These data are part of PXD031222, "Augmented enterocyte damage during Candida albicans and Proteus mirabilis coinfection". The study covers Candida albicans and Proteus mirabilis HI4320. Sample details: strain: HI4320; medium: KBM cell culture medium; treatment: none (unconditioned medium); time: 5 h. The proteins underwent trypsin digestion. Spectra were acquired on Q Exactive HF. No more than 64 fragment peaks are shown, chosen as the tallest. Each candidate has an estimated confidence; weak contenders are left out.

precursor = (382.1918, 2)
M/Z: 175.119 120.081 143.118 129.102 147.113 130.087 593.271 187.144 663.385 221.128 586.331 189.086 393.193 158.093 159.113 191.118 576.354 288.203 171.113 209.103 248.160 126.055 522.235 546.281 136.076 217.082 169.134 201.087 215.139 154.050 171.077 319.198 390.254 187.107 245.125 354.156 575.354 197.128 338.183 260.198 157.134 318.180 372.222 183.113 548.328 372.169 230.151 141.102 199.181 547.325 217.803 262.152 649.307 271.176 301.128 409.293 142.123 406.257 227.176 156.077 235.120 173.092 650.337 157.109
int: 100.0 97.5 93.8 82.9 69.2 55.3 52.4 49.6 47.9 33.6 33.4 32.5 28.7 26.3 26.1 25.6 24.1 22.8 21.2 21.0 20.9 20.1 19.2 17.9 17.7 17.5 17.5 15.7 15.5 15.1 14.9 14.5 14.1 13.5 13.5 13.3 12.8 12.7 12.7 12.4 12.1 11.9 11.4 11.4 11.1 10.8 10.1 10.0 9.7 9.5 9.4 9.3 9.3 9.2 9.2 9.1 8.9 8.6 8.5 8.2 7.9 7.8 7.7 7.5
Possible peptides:
1. GLAEMSR - 99%
Modified residues: none
Monoisotopic mass: 762.3694 Da
Precursor mass error: -0.5 ppm
Share of listed intensity explained: 25%
Backbone bonds with an ion: 5 of 6
Protein's organism: Proteus mirabilis
What each peak is:
- 143.118: a2
- 157.109: y1-H2O
- 158.093: y1-NH3
- 171.113: b2
- 175.119: y1
- 245.125: y2-NH3
- 262.152: y2
- 393.193: y3
- 522.235: y4
- 593.271: y5